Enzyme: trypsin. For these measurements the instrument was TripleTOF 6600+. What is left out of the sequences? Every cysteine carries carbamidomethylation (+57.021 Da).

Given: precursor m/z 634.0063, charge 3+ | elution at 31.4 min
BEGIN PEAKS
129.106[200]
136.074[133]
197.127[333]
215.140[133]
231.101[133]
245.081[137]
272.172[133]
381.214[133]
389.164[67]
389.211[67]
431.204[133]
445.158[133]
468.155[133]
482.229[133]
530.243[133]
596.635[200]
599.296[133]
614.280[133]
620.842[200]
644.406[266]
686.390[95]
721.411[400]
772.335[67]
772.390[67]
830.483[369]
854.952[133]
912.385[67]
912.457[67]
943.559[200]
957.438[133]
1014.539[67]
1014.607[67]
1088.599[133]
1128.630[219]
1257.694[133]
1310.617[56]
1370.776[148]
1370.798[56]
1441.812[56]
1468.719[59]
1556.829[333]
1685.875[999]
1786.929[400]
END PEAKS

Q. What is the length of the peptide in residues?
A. The peptide is 17 residues long.

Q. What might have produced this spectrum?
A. ITEDAIENAIADEIVKR [99%]

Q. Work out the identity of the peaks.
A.
m/z 197.13: b2-H2O
m/z 215.14: b2
m/z 231.10: int TE
m/z 530.24: b5
m/z 620.84: y11-NH3²⁺
m/z 644.41: y5
m/z 721.41: y13²⁺
m/z 830.48: y7
m/z 854.95: b16-NH3²⁺
m/z 943.56: y8
m/z 957.44: b9
m/z 1014.61: y9
m/z 1128.63: y10
m/z 1257.69: y11
m/z 1370.78: y12
m/z 1441.81: y13
m/z 1556.83: y14
m/z 1685.88: y15
m/z 1786.93: y16

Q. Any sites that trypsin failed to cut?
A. Uncut after K16; total 1.

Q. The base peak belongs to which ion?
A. Peak m/z 1685.875 -> y15: the last 15 residues (EDAIENAIADEIVKR), charge 1+.